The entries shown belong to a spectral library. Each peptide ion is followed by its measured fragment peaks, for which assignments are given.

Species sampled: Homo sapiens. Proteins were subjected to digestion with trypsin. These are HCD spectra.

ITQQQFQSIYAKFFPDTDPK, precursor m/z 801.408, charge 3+
1198.577: 14
1145.560: 30
1095.044: 60
1094.543: 20 "y9"
1086.530: 20
1080.529: 20
1035.507: 61
1031.008: 79
1030.515: 31 "y17^2+"
1022.507: 21 "b17^2+"
1022.003: 15 "y17-NH3^2+"
973.460: 14
966.987: 46
966.473: 34 "y8"
902.950: 43 "y15^2+ M+1"
902.453: 21 "y15^2+"
829.911: 11
829.423: 15 "y14^2+ M+1"
828.922: 12 "y14^2+"
795.736: 43 "precursor-NH3^3+"
764.045: 56
758.368: 11
730.362: 44 "y18^3+ M+1"
730.029: 29 "y18^3+"
725.024: 17
724.362: 39
724.021: 10
672.321: 24 "y6"
665.334: 13 "y11^2+ M+1"
664.834: 12 "y11^2+"
639.269: 16
638.764: 7
533.202: 13
429.162: 17 "int. PDTD"
325.189: 19 "b3-H2O"
244.166: 100 "y2"
230.114: 13
215.140: 21 "b2"
187.144: 16 "a2"
129.102: 16 "y1-H2O"
Confidence in the match: 0.99

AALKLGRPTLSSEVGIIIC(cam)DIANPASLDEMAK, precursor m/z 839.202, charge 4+
1374.645: 8 "y13"
1146.545: 32 "y11"
1075.501: 28 "y10"
1057.563: 13
1048.083: 40 "b20^2+"
986.549: 39
961.463: 77 "y9"
910.553: 18 "b18^2+"
888.469: 13
864.406: 10 "y8"
854.010: 70 "b17^2+"
833.078: 10
797.469: 100 "b16^2+"
793.374: 19 "y7"
788.464: 9 "b16-H2O^2+"
783.468: 25
745.751: 9
742.367: 11
740.925: 65 "b15^2+"
735.438: 9
726.931: 11
712.413: 13 "b14^2+"
706.339: 10 "y6"
662.881: 11 "b13^2+"
593.257: 14 "y5"
502.229: 12 "int. IIC(cam)D"
493.778: 9
481.236: 29 "y9^2+"
478.229: 11 "y4"
389.148: 31 "int. IC(cam)D"
276.064: 29 "int. C(cam)D"
229.118: 12 "int. EV"
227.174: 5 "int. II"
201.122: 15 "y2-NH3"
159.091: 16
147.112: 16 "y1"
136.075: 11
133.043: 15 "immonium C(cam)"
129.102: 30 "y1-H2O"
120.081: 23
Confidence in the match: 0.99

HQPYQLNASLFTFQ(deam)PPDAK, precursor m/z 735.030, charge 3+
1051.524: 8 "y9"
1022.479: 12 "b9-NH3"
1021.491: 9 "b9-H2O"
904.433: 13 "y8"
877.456: 8
803.398: 9 "y7"
767.377: 16 "b6"
656.322: 8 "y6"
654.293: 16 "b5"
638.319: 9 "y6-H2O"
569.354: 10
534.339: 10
527.282: 100 "y5"
526.240: 9 "b4"
509.272: 12 "y5-H2O"
430.230: 16 "y4"
399.187: 16
389.183: 7 "int. QPY"
310.138: 15 "int. PPD"
277.118: 9 "int. FQ(deam)"
266.124: 21 "b2"
249.123: 13 "int. FT"
249.098: 9 "b2-NH3"
228.133: 14 "int. LN"
227.175: 9
221.127: 12 "int. FT-CO"
218.149: 16 "y2"
215.139: 11
213.087: 8 "int. PD"
201.123: 15 "y2-NH3"
199.180: 8
197.128: 16
187.143: 26
185.128: 12
185.092: 7 "int. PD-CO"
183.113: 7
169.134: 8
157.097: 8
155.127: 11
155.093: 8
Confidence in the match: 0.99